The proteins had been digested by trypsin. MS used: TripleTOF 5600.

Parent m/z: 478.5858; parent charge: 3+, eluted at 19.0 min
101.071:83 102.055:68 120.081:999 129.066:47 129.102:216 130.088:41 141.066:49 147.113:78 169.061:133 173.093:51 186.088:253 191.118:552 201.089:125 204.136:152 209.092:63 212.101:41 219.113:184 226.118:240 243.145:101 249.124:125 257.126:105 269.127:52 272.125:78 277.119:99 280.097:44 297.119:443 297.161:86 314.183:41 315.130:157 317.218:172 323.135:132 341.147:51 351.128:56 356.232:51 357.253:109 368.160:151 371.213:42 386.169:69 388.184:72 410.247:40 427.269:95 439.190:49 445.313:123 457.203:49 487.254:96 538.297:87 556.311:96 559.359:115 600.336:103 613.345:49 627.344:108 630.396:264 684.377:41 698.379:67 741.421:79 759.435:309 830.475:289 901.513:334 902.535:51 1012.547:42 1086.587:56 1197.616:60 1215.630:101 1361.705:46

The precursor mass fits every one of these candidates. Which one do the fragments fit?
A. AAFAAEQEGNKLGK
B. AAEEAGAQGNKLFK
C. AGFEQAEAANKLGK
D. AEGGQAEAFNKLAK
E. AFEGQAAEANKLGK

Choose E, AFEGQAAEANKLGK. Counting the matched b and y ions gives 5 for A, 3 for B, 9 for C, 3 for D and 12 for E.

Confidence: 99%
Marked peaks:
m/z 101.071: imm(Q)
m/z 102.055: imm(E)
m/z 120.081: imm(F)
m/z 129.102: y1-H2O
m/z 130.088: y1-NH3
m/z 147.113: y1
m/z 173.093: int AE-CO
m/z 186.088: int GQ
m/z 191.118: a2
m/z 201.089: int AE
m/z 204.136: y2
m/z 219.113: b2
m/z 243.145: int NK
m/z 249.124: int FE-CO
m/z 257.126: int GQA
m/z 272.125: int AAE
m/z 277.119: int FE
m/z 297.119: int EGQ-H2O
m/z 314.183: int ANK
m/z 315.130: int EGQ
m/z 317.218: y3
m/z 356.232: int NKL
m/z 371.213: y7-H2O++
m/z 386.169: int EGQA
m/z 427.269: int ANKL
m/z 445.313: y4
m/z 559.359: y5
m/z 630.396: y6
m/z 741.421: y7-H2O
m/z 759.435: y7
m/z 830.475: y8
m/z 901.513: y9
m/z 1012.547: y10-NH3
m/z 1086.587: y11
m/z 1197.616: y12-H2O
m/z 1215.630: y12